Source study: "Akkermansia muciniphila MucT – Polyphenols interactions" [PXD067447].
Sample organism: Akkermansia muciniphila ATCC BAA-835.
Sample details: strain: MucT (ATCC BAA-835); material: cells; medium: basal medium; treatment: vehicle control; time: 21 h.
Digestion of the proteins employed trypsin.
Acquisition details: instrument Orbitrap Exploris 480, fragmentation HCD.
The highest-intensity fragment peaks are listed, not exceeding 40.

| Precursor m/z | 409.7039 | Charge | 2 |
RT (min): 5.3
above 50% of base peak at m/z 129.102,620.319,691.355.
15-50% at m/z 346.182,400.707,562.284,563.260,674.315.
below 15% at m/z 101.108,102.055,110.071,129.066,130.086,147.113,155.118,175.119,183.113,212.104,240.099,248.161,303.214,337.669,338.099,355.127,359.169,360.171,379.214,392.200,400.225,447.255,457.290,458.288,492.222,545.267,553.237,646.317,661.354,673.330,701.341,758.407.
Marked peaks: y1 +K (147.113) | y2 +T (248.161) | y4 +AQ (447.255) | y5 +D (562.284) | y1-H2O (129.102) | y1-NH3 (130.086) | y5-NH3 (545.267) | b2-NH3 (240.099) | b3-NH3 (355.127) | b5-H2O (553.237) | K immonium (101.108)
Peptide: QQDAQTK
Estimated confidence: 90%
Theoretical neutral mass: 817.3930 Da; Error: +0.3 ppm; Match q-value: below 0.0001; Protein: Thioredoxin domain-containing protein (Amuc_1484, B2UL33); Residues: 87-93; Taxon: Akkermansia muciniphila